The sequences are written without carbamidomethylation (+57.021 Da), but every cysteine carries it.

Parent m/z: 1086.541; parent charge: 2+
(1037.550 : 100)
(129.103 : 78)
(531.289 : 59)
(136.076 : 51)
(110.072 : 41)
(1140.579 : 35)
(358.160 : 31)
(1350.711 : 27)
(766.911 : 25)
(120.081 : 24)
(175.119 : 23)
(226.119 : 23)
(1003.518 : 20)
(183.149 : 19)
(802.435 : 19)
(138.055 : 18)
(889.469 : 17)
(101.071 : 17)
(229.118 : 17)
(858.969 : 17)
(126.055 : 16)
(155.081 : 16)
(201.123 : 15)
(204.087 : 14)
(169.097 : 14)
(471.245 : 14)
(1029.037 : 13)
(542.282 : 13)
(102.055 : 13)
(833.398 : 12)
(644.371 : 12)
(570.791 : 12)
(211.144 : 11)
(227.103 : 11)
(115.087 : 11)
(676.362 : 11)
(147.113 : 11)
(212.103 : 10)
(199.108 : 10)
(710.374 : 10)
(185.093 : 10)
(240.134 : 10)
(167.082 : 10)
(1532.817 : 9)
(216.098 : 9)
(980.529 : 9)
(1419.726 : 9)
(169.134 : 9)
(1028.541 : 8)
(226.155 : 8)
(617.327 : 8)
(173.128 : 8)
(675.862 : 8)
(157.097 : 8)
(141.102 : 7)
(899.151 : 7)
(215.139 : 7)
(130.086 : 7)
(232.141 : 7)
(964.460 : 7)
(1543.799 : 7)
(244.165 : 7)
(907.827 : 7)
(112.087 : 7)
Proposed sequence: DLELALS(ph)PIHNSSALPTTGR 99%
PTMs: phosphorylation on S7 | Chemical formula: C90H151N26O34P | Calculated monoisotopic mass: 2171.0624 Da | Explained intensity: 57% | Backbone bonds with an ion: 14 of 19 | From protein: Serine/threonine-protein kinase greatwall (MASTL, Q96GX5) | Order not fixed by the main ion series: L6-S7, P8-I9, S13-A14, P16-T18
Identified fragments:
- p-H3PO4++, 1037.550
- y5, 531.289
- immonium H, 110.072
- y11, 1140.579
- b3, 358.160
- y13, 1350.711
- y15-H3PO4++, 766.911
- y1, 175.119
- y10, 1003.518
- PI-CO internal, 183.149
- y8, 802.435
- y9, 889.469
- b2, 229.118
- y17-H3PO4++, 858.969
- a2, 201.123
- b4, 471.245
- y19++, 1029.037
- b5, 542.282
- immonium E, 102.055
- y6, 644.371
- y11++, 570.791
- PI internal, 211.144
- y13++ iso1, 676.362
- PT internal, 199.108
- y14-H3PO4++, 710.374
- y15-H3PO4, 1532.817
- y14-H3PO4, 1419.726
- y13++, 675.862
- y2, 232.141
- b15-H3PO4, 1543.799
- immonium R-NH3, 112.087

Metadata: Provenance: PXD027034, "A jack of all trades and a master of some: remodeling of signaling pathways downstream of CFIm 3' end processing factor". The biological material was derived from Homo sapiens. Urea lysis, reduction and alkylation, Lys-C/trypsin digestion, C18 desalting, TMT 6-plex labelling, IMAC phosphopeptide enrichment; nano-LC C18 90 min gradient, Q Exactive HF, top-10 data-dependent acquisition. Recorded for this sample: material: cultured cells (cell line). Data were collected on Q Exactive HF.